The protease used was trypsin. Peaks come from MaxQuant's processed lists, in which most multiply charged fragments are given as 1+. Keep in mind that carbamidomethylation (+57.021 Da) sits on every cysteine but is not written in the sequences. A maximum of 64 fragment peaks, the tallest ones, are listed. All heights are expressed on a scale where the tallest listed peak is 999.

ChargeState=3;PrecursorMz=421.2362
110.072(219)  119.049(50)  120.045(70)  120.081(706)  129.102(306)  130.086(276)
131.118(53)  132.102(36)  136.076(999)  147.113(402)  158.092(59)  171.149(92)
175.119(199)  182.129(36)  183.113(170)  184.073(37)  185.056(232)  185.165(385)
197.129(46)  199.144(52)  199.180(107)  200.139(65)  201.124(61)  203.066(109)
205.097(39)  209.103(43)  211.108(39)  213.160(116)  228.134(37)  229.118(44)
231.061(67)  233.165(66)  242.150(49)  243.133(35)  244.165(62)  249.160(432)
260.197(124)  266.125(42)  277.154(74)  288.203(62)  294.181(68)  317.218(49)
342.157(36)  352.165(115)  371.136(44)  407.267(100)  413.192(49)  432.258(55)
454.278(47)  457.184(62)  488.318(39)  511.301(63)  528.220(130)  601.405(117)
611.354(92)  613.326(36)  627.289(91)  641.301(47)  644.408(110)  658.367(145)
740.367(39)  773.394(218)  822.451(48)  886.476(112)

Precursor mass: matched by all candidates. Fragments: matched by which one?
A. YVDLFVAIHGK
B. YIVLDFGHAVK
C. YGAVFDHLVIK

Choice B (YIVLDFGHAVK). Per candidate, the matched b and y ions number 2 for A, 8 for B and 2 for C.

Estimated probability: 99%
Annotated peaks:
  110.07 imm(H)
  120.08 imm(F)
  129.10 y1-18
  130.09 y1-17
  136.08 imm(Y)
  147.11 y1
  185.17 int IV-28
  201.12 int LD-28
  205.10 int FG
  209.10 int HA
  213.16 int IV
  229.12 int LD
  249.16 a2
  266.13 int GHA
  277.15 b2
  317.22 y3
  342.16 int FGH
  413.19 int FGHA
  454.28 y4
  457.18 int DFGH
  511.30 y5
  658.37 y6
  773.39 y7
  886.48 y8